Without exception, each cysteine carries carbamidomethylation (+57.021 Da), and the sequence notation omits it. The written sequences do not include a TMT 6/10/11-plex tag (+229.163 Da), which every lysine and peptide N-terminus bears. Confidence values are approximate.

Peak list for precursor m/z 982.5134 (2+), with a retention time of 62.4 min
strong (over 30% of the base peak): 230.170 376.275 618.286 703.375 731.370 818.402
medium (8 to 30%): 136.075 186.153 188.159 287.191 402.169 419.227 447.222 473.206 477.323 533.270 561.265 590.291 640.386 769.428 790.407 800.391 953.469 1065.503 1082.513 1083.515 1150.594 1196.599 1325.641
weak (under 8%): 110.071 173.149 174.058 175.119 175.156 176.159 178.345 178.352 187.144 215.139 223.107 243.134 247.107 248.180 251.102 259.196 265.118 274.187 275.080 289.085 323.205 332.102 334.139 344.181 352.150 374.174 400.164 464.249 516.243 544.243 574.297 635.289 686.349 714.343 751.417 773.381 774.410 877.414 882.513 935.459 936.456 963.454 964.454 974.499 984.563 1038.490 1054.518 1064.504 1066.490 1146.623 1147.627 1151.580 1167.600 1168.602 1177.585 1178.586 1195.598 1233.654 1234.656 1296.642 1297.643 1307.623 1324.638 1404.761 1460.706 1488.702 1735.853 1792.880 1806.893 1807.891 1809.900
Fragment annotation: 376.275 y1, 477.323 y2, 640.386 y3, 769.428 y4, 882.513 y5, 1146.623 y7, 1233.654 y8, 287.191 b1, 447.222 b2, 561.265 b3, 618.286 b4, 731.370 b5, 818.402 b6, 1082.513 b8, 1195.598 b9, 1324.638 b10, 751.417 y4-H2O, 544.243 b3-NH3, 714.343 b5-NH3, 800.391 b6-H2O, 963.454 b7-H2O, 1064.504 b8-H2O, 1177.585 b9-H2O, 1307.623 b10-NH3, 259.196 a1, 419.227 a2, 533.270 a3, 590.291 a4, 703.375 a5, 790.407 a6, 1054.518 a8, 1167.600 a9, 1296.642 a10, 187.144 int TL-CO, 215.139 int TL, 223.107 int SY-CO, 243.134 int LE, 247.107 int YT-H2O, 251.102 int SY, 265.118 int YT, 275.080 int CN, 332.102 int CNG, 334.139 int SYT-H2O, 344.181 int TLE, 352.150 int SYT, 136.075 imm(Y), 230.170 tag ion, 964.454 b7-H2O isotope, 1083.515 b8 isotope
Likeliest peptide: GCNGLSYTLEYTK 0.99
Modifications: only the fixed ones; Formula: C81[13C]8H140N18[15N]2O27S; Calculated mass: 1963.0127 Da; Precursor mass error: -0.2 ppm; Bonds covered: 11 of 12; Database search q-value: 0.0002; Taxon: Homo sapiens; Precursor neutral mass: 1963.012 Da; Residues whose order the peaks leave open: Y7-T8

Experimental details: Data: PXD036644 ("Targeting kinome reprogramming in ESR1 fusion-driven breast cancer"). Species in the dataset: Homo sapiens and Mus musculus. Recorded for this sample: material: patient-derived xenograft tumor; clinical group: ER-positive breast cancer; fraction: 05. Digestion of the proteins employed trypsin. MS/MS on LTQ Orbitrap, fragmentation by HCD.